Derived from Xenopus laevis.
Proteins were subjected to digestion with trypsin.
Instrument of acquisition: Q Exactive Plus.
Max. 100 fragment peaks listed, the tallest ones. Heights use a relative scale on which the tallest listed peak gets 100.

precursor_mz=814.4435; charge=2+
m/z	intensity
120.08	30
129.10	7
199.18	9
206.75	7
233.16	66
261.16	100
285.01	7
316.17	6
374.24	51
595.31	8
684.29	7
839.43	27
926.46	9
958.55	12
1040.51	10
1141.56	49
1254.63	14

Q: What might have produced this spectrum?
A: LFLITNSPFSFVDK
Match probability: 99%

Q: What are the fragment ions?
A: 120.08 is immonium F, 129.10 is y1-H2O, 233.16 is a2, 261.16 is b2, 374.24 is b3, 595.31 is y5, 839.43 is y7, 926.46 is y8, 1040.51 is y9, 1141.56 is y10, 1254.63 is y11

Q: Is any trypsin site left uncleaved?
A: No.

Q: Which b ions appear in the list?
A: b2 and b3.

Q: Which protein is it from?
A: 5'-nucleotidase domain-containing protein 3 (XELAEV_18041885mg, A0A974H5K9), residues 343 to 356; it is shared, with other genes numbering 4.